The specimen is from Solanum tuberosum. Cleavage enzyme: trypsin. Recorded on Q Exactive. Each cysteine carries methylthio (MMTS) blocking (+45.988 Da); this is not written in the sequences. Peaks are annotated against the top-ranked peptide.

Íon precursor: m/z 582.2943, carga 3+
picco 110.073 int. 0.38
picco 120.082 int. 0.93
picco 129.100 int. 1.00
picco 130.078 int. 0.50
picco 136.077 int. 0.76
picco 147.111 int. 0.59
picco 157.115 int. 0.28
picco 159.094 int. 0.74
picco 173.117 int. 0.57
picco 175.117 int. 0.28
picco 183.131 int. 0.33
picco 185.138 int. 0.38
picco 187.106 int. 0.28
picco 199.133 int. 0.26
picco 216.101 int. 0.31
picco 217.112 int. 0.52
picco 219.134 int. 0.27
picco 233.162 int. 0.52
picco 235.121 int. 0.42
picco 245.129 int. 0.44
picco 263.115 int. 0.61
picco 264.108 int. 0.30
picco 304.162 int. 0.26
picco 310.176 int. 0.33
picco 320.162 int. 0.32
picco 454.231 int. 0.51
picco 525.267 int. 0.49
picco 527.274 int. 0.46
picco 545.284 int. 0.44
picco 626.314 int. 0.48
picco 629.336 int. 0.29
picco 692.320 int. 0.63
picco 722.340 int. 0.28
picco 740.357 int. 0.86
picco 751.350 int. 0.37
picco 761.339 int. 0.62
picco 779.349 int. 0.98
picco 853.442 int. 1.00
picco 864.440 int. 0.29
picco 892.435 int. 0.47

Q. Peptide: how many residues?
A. Residue count: 15.

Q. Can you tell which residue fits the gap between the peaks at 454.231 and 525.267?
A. Observed difference: 71.036. Matching residue: alanine (A). Residue mass: 71.037.

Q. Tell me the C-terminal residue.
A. The residue is lysine (K).

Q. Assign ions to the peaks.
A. {"y1": 147.111, "y2": 310.176, "y4": 454.231, "y5": 525.267, "y6": 626.314, "y7": 740.357, "y8": 853.442, "b4": 545.284, "b5": 692.320, "b6": 779.349, "b7": 892.435, "y7-H2O": 722.340, "b6-H2O": 761.339, "a7": 864.440, "Imm-Y": 136.077, "Imm-W": 159.094}

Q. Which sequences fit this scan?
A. RWTTM(ox)SILNTAGSYK (prob. 99%)

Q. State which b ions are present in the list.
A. b4, b5, b6 and b7.

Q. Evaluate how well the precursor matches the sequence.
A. The m/z calculates to 582.2944, so the error is -0.2 ppm.

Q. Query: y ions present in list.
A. y1, y2, y4, y5, y6, y7 and y8.

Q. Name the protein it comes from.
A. Alpha-1,4 glucan phosphorylase L-1 isozyme, chloroplastic/amyloplastic (P04045), residues 929 to 943; number of other genes with the same peptide: 3.